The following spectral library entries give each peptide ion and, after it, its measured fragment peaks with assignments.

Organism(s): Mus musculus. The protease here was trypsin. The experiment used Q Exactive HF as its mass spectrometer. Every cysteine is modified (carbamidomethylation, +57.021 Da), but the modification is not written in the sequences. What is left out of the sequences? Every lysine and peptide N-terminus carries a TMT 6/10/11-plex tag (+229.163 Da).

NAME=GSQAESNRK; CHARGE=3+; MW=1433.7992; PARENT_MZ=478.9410
m/z (Th),RA,ion
124.1124,3,
141.1024,16,
156.0894,4,
159.1128,13,
167.9717,4,
170.0813,13,
171.1129,11,
173.0915,6,
173.1497,4,
175.1191,26,
176.1598,12,
179.9831,11,
185.1284,19,
188.0917,47,
188.1596,19,
203.0605,11,
205.0145,4,
212.1397,4,
212.1673,55,
213.1234,14,
215.0603,6,
216.6375,3,
217.0760,12,
219.0919,4,
221.0088,4,
228.1704,6,
230.1702,100,intact tag
231.0915,4,
231.1339,4,
235.0867,5,
256.1654,7,
261.0657,12,
273.2123,13,
301.2078,6,
305.0554,15,
316.2540,4,
330.1351,5,
347.7341,4,
367.2291,13,y4++
374.2234,14,b2+
376.2760,27,y1+
388.2748,4,
391.2495,5,
417.2223,4,
473.3299,3,
502.2821,39,b3+
539.2783,25,
545.3236,13,a4+
573.3186,15,b4+
630.8311,15,
638.8436,6,
639.3445,23,
674.3671,4,a5+
702.3617,12,b5+
716.4268,5,y4-NH3+
800.4022,4,
920.4216,5,
1118.5558,5,
1120.5529,6,
1414.9642,4,
//
Estimated confidence: 0.98

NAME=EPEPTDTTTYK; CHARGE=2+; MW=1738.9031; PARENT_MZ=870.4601
m/z (Th),RA,ion
121.0812,5,
188.1598,6,
212.3158,77,
230.1703,100,intact tag
314.1342,7,int(PTD)
331.2180,37,a1+
359.2127,54,b1+
376.2752,22,y1+
539.3392,12,y2+
557.3120,8,a3+
578.3071,7,y8++
585.3070,11,b3+
717.0270,6,
842.4796,8,y5+
898.4391,6,b6+
1155.6094,8,y8+
//
Estimated confidence: 0.99

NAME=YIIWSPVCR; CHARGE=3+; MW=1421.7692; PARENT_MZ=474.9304
m/z (Th),RA,ion
132.0810,7,
136.0759,7,immonium Y
159.0918,79,immonium W
175.1192,12,y1+
187.0868,9,
197.1288,7,int(PV)
212.5782,8,
212.5831,76,
212.5896,15,
230.1702,100,intact tag
266.1391,11,y4++
268.1674,14,
304.0271,15,
311.1472,7,
318.1228,27,y2-NH3+
335.1497,10,y2+
344.2124,8,
365.2383,33,a1+
376.2758,54,
393.2334,87,b1+
434.2185,10,y3+
443.2820,25,
478.3221,32,a2+
499.3439,8,
506.3178,72,b2+
514.2445,8,y4-NH3+
527.5591,8,
531.2708,42,y4+
618.3030,13,y5+
619.4014,32,b3+
779.7872,7,
860.0759,8,
//
Estimated confidence: 0.99

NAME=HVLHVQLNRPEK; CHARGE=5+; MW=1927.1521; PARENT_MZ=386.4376
m/z (Th),RA,ion
166.0611,8,
170.1208,72,
175.1564,8,
176.1597,13,
184.1183,18,b1++
188.1595,6,
197.1284,10,
209.1398,16,int(HV-CO)
212.1029,6,
212.5632,14,
223.1444,7,
223.1551,15,int(LH-CO)
225.1231,5,
228.1343,9,int(VQ)
230.1534,23,
230.1702,93,intact tag
234.1237,9,
237.0981,6,
237.1344,9,int(HV)
237.1678,9,
248.1807,15,
251.1503,12,int(LH)
254.1246,16,
271.1509,6,int(NR)
301.6890,8,y3++
315.2591,6,
339.2340,16,a1+
343.2541,7,
344.7262,32,
350.2186,8,int(VLH)
351.7309,45,
358.7236,25,b4++
367.2289,84,b1+
371.2258,6,y4-NH3++
376.2755,65,y1+
379.7393,6,y4++
384.2358,7,int(LNR)
401.2650,13,
428.2477,7,y5-NH3++
436.7611,21,y5++
438.3024,11,a2+
455.7975,14,
465.3130,6,
466.2974,87,b2+
469.7946,8,
473.3283,17,
487.3082,10,y2-H2O+
493.3031,40,y6++
495.2668,6,
505.3186,21,y2+
548.3295,7,y7-H2O++
548.8189,32,y7-NH3++
551.3860,6,a3+
557.3323,31,y7++
579.3815,100,b3+
589.3477,6,
602.3710,56,y3+
606.8671,22,y8++
628.3410,6,
715.3865,7,
739.3738,5,
828.4702,5,
939.5029,6,
940.5063,7,
//
Estimated confidence: 0.99

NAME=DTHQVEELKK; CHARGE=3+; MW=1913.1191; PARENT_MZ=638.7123
m/z (Th),RA,ion
155.1261,4,
156.1234,4,
157.1330,6,
158.1302,5,
158.1362,8,
159.1333,7,
173.1497,4,
175.1190,7,
175.1565,10,
176.1598,10,
186.1532,2,
188.1599,15,
230.1704,100,intact tag
239.1142,5,
248.1809,14,
266.1251,2,
273.2126,6,
287.1918,5,
300.6691,2,
301.2439,2,
304.0427,6,
329.2386,6,
345.1973,20,b1+
356.1850,6,b4++
358.2650,6,y1-H2O+
367.1719,3,int(THQ)
376.2760,29,y1+
386.2602,14,
402.2187,4,
409.2450,2,
418.2500,7,a2+
423.8129,2,y3++
440.8050,2,
446.2452,10,b2+
457.2972,6,
475.3080,2,
487.3077,2,
523.3439,6,
537.8138,4,
552.8560,2,y5++
555.3099,7,a3+
583.3037,15,b3+
602.3892,5,y6++
633.0457,2,
666.4180,5,y7++
689.4915,4,
710.5252,2,
711.3629,12,b4+
733.5339,6,y2+
785.4718,4,y9++
810.4311,5,b5+
817.4821,5,
869.9997,4,
878.5118,8,
879.0093,16,
939.4745,6,b6+
1033.5575,4,
1068.5165,4,b7+
1104.7017,5,y5+
1181.6003,4,b8+
1203.7716,2,y6+
1597.8760,4,
1598.8920,5,
1599.8856,6,
//
Estimated confidence: 0.99

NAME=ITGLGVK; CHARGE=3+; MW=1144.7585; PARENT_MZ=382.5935
m/z (Th),RA,ion
120.0810,3,
137.7700,2,
141.1022,7,
143.1180,2,
156.0293,2,
159.1129,2,
167.6153,2,
170.0815,2,
175.1570,2,
176.1599,3,
184.1447,2,
185.1286,3,
188.0918,7,
188.1597,3,
191.0663,2,
194.6420,2,
202.1073,2,
212.5983,2,
212.6037,24,
213.6496,3,
230.1703,56,intact tag
243.1672,2,
248.1809,3,
304.0426,3,
315.2595,19,a1+
331.2544,3,
343.2539,21,b1+
361.2101,9,
376.2756,100,y1+
399.8097,2,
400.2753,6,
400.3119,2,
432.2843,3,
444.3015,18,b2+
457.2976,6,
473.3284,8,a3+
475.3435,7,y2+
483.3121,8,b3-H2O+
501.3234,60,b3+
532.3655,17,y3+
569.9533,2,
586.4122,14,a4+
614.4083,11,b4+
671.4291,14,b5+
//
Estimated confidence: 0.99